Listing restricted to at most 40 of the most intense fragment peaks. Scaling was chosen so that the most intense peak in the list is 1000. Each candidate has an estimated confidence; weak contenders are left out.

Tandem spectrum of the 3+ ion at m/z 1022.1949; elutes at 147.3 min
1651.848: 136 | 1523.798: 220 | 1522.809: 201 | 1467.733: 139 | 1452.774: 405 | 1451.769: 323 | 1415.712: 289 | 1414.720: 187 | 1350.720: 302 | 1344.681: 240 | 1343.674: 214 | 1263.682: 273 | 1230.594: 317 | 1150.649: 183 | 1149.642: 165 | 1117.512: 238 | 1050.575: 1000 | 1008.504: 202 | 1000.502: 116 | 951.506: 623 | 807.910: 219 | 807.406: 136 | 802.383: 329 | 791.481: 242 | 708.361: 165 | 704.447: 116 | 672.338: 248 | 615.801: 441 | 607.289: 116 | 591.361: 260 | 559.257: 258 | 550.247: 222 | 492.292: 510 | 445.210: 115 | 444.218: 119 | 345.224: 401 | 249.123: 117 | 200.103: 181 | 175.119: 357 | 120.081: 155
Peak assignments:
ion	m/z
F immonium	120.081
y1+	175.119
internal AQ	200.103
y3+	345.224
b4+	444.218
y4+	492.292
b10-H2O++	550.247
b10++	559.257
y5+	591.361
b11-NH3++	607.289
b11++	615.801
b12++	672.338
y6+	704.447
y7+	791.481
b7+	802.383
b15++	807.406
b15++ isotope	807.910
y8+	951.506
y9+	1050.575
b10+	1117.512
y10+	1149.642
y10+ isotope	1150.649
b11+	1230.594
y11+	1263.682
b12+	1343.674
b12+ isotope	1344.681
y12+	1350.720
b13+	1414.720
b13+ isotope	1415.712
y13+	1451.769
y13+ isotope	1452.774
y14+	1522.809
Assignment: TEGRPFNPSMLLAQATSNVVC(+57.02)SLVFGIR
Chance of being right: 99%
Runners-up: nothing close
Mods: carbamidomethylation on C21
Monoisotopic mass: 3063.5634 Da
Cleavages seen: 19 of 27
From protein: Cytochrome P450 2S1 (Cyp2s1, Q9DBX6)
Residues: 164-191
Organism: Mus musculus
Measured neutral mass: 3063.563 Da

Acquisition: The sample was sourced from Mus musculus. The sample: genotype: wild type; material: intestine; extract: integral membrane fraction (carbonate-extracted); time: adult. The proteins had been digested by trypsin.